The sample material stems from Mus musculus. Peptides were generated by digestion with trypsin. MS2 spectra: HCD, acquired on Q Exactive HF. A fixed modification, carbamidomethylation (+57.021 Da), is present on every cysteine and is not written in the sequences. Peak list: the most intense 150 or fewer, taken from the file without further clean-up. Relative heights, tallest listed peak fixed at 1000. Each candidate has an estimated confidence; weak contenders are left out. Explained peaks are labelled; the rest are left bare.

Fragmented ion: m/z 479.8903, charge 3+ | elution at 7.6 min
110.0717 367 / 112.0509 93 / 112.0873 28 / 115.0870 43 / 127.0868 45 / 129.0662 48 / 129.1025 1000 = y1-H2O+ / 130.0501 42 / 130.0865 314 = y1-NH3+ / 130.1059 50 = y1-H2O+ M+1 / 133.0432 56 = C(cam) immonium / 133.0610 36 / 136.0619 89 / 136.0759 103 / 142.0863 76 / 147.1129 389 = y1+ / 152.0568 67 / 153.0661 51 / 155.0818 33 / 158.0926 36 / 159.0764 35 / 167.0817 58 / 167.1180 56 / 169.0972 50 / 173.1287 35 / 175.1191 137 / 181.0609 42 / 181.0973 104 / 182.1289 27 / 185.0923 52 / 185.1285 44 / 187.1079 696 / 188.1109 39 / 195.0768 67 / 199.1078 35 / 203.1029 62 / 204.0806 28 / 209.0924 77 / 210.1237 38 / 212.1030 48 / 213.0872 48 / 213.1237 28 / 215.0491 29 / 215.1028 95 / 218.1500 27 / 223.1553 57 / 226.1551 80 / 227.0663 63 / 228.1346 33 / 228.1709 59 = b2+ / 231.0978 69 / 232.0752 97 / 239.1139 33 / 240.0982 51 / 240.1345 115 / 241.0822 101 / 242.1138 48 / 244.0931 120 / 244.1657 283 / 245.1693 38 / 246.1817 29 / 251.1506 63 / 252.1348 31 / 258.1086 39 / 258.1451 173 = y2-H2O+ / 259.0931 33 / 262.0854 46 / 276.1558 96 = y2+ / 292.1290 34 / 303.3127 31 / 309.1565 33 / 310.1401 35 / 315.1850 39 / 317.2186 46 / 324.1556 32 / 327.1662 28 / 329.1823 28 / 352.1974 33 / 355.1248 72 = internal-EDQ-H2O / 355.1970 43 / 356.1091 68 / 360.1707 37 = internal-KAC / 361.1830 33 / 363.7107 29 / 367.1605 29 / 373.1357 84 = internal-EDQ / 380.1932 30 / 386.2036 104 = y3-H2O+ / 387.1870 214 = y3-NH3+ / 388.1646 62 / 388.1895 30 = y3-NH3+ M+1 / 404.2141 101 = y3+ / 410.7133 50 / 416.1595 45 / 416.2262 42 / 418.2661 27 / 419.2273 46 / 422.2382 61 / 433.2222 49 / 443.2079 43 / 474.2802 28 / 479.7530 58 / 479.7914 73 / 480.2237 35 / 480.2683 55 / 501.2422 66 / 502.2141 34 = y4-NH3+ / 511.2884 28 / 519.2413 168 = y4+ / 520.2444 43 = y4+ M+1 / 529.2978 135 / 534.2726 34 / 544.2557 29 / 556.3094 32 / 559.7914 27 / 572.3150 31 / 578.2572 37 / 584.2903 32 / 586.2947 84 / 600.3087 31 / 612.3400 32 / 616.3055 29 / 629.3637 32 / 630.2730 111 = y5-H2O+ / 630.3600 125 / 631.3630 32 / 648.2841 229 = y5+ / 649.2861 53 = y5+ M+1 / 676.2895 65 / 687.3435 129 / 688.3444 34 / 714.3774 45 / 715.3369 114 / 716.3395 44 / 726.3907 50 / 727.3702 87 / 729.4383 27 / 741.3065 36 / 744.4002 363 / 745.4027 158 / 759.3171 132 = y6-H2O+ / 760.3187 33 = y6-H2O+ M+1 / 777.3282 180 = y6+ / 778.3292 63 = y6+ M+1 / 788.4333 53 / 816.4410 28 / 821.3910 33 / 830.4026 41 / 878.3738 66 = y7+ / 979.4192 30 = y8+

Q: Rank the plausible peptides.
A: VKACTTEEDQEK
Assignment confidence: very strong

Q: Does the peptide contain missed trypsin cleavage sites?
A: 1 skipped, after K2.

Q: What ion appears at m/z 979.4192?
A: What appears at m/z 979.4192 is y8+, namely the last 8 residues (TTEEDQEK), charge 1+.

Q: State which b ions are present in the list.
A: b2.